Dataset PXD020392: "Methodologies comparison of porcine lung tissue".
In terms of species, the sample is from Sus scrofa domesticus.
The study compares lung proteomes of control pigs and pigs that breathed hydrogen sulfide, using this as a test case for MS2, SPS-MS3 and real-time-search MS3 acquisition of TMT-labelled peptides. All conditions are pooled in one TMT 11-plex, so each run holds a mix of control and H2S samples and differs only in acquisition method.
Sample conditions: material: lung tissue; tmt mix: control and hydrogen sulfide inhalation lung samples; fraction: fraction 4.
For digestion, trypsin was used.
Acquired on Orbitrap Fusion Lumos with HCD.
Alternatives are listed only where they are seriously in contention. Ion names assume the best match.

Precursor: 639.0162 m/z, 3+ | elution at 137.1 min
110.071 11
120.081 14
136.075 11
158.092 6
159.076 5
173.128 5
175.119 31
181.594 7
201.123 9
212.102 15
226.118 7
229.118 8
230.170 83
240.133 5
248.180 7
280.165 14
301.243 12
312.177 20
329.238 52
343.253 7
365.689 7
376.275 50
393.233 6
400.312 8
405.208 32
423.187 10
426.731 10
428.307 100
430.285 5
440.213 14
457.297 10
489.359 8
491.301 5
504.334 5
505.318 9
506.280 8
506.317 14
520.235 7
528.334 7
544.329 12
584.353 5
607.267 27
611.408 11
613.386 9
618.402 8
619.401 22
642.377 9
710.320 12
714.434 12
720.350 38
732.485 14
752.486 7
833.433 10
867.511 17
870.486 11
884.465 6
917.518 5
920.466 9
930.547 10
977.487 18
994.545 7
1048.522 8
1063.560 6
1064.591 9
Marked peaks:
| m/z | ion |
|---|---|
| 158.092 | y1-NH3 |
| 173.128 | internal SI-CO |
| 175.119 | y1 |
| 201.123 | internal SI |
| 212.102 | internal PN |
| 229.118 | internal LD |
| 230.170 | tag ion |
| 301.243 | a1 |
| 329.238 | b1 |
| 400.312 | a2 |
| 405.208 | y3 |
| 428.307 | b2 |
| 440.213 | internal PNLD |
| 520.235 | y4 |
| 607.267 | y5 |
| 720.350 | y6 |
| 752.486 | b5 |
| 833.433 | y7 |
| 867.511 | b6 |
| 920.466 | y8 |
| 977.487 | y9 |
| 1048.522 | y10 |
| 1064.591 | b9-H2O |
Best match: (+229.16)-VVPNLDAGSIISDTER [99%]
Mods: a TMT 6/10/11-plex tag on the N-terminus; Elemental formula: C79[13C]4H140N21[15N]O29; Monoisotopic mass: 1914.0261 Da; Cleavages seen: 12 of 15; Observed mass: 1914.027 Da